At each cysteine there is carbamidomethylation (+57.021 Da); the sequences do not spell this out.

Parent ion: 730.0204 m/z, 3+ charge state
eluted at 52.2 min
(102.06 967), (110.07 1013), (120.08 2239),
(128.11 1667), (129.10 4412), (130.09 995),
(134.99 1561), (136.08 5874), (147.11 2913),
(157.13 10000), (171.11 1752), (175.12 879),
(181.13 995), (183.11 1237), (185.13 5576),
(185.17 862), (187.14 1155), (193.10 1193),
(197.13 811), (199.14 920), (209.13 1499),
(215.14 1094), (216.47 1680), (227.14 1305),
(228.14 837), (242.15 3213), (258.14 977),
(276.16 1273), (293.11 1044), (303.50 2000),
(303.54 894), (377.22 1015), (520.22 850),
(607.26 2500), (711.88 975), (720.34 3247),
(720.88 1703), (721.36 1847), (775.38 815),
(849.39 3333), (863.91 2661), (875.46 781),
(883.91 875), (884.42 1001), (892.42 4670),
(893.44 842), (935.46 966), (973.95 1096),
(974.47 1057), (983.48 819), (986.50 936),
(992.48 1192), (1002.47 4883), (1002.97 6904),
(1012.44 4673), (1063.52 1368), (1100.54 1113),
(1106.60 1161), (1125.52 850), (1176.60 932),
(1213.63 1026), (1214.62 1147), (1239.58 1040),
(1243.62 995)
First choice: ALGYGPFDKNIYELSDEEK 99%
Modifications: none
Calculated mass: 2187.0372 Da
Precursor error: +1.0 ppm
Matched intensity: 67%
Bond coverage: 13 of 18
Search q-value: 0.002
From protein: Glutamine synthetase (glnA, A0ABT6TCY0)
Residues: 392-410
Specificity: one end was not made by the enzyme
Stretches of unproven order: A1-L2, Y4-G5, P6-K9
Ions assigned: 147.11 is y1, 276.16 is y2, 520.22 is y4, 607.26 is y5, 720.34 is y6, 849.39 is y7, 1012.44 is y8, 1125.52 is y9, 1239.58 is y10, 863.91 is y14²⁺, 973.95 is y16²⁺, 1002.47 is y17²⁺, 185.13 is b2, 242.15 is b3, 1063.52 is b10, 1176.60 is b11, 892.42 is b16²⁺, 129.10 is y1-H2O, 130.09 is y1-NH3, 258.14 is y2-H2O, 883.91 is b16-NH3²⁺, 157.13 is a2, 171.11 is int. LG, 228.14 is int. NI, 293.11 is int. YE, 102.06 is imm. E, 120.08 is imm. F, 136.08 is imm. Y, 1002.97 is y17²⁺ M+1

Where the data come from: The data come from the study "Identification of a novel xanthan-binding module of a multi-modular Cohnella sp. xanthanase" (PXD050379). Species sampled: Cohnella sp. Recorded for this sample: strain: 56 VKM B-36720; genome: JAZDQE000000000; material: culture supernatant (secretome); extract: in-gel tryptic digest. Proteins were digested with trypsin. Note that the data were acquired on Q Exactive HF with HCD fragmentation.